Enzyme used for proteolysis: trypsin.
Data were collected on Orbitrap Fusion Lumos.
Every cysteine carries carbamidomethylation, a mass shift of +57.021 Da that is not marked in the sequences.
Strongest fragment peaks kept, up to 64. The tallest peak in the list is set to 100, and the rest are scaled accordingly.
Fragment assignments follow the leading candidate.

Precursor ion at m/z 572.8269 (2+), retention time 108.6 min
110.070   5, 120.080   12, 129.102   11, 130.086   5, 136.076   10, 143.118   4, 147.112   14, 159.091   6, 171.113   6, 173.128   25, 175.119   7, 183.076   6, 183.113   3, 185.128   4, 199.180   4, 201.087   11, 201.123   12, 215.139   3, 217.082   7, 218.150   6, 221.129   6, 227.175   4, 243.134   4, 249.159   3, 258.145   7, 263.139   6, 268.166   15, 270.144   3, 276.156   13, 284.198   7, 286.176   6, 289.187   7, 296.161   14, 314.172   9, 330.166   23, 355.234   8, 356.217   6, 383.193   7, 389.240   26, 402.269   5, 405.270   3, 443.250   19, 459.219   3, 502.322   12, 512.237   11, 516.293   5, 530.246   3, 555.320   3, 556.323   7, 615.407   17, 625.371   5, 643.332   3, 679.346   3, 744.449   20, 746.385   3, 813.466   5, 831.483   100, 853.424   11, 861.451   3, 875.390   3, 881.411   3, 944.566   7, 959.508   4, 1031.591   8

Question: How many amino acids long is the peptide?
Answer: Its length is 10 residues.

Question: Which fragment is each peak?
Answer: 129.102 (y1-H2O); 130.086 (y1-NH3); 147.112 (y1); 173.128 (int. SL-CO); 183.076 (b2-H2O); 183.113 (int. SL-H2O); 199.180 (int. LI-CO); 201.087 (b2); 201.123 (int. SL); 215.139 (int. EL-CO); 217.082 (int. SE); 227.175 (int. LI); 243.134 (int. EL); 258.145 (y2-H2O); 276.156 (y2); 286.176 (a3); 296.161 (b3-H2O); 314.172 (b3); 330.166 (int. LSE); 356.217 (int. ELI); 383.193 (b4-H2O); 389.240 (y3); 443.250 (int. LSEL); 502.322 (y4); 512.237 (b5-H2O); 530.246 (b5); 615.407 (y5); 643.332 (b6); 744.449 (y6); 813.466 (y7-H2O); 831.483 (y7); 944.566 (y8); 1031.591 (y9)

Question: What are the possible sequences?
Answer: (+42.01)-ASLSELILEK
Probability: 99%